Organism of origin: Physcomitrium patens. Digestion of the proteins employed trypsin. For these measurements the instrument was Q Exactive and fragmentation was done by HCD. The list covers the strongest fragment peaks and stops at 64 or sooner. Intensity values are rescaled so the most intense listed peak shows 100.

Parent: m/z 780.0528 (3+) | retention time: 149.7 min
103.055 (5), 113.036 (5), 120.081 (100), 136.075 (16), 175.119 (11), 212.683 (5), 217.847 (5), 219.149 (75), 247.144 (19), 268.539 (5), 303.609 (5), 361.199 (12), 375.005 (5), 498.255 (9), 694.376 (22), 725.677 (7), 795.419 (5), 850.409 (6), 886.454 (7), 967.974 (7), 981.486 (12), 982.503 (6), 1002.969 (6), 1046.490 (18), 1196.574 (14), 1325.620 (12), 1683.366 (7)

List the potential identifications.
1. FVSAYGQFLESQGETPVHWR [0.90]

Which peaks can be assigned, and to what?
imm. F at 120.081; imm. Y at 136.075; y1 at 175.119; a2 at 219.149; b2 at 247.144; y2 at 361.199; y3 at 498.255; y5 at 694.376; y6 at 795.419; y8 at 981.486; y17²⁺ at 1002.969; y18²⁺ at 1046.490; y10 at 1196.574; y11 at 1325.620

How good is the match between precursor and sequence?
The theoretical m/z is 780.0466, which gives an error of +8.0 ppm.